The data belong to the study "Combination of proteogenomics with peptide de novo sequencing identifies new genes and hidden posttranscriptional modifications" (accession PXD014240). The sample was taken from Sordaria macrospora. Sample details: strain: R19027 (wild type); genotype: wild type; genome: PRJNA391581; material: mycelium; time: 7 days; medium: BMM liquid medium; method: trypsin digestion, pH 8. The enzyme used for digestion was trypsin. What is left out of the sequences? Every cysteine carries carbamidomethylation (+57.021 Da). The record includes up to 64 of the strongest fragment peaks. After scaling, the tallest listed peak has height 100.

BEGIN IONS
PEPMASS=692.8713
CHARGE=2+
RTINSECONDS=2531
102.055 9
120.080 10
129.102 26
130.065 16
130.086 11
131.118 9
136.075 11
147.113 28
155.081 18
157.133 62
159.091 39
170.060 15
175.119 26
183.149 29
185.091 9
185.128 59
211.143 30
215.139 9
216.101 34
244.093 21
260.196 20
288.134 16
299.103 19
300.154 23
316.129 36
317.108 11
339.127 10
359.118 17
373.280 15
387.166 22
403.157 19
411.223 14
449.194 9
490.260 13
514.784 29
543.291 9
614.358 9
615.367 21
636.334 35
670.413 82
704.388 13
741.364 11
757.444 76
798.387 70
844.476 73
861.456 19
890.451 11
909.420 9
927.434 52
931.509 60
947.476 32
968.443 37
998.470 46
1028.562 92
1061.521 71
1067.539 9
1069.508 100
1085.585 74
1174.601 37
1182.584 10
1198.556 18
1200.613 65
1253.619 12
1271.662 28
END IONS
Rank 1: IPLNGGETISVER
Est. probability: 0.90
Error: -5.6 ppm
Matched intensity: 17%
Backbone bonds with an ion: 8 of 12
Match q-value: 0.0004
Taxon: Sordaria macrospora
Neutral mass: 1383.728 Da
Matched peaks:
- 1061.521: y10
- 1174.601: y11
- 636.334: y12^2
- 947.476: y9
- 211.143: b2
- 183.149: a2
- 1271.662: y12
- 175.119: y1
- 704.388: y6
- 490.260: y4
- 890.451: y8
- 102.055: immonium E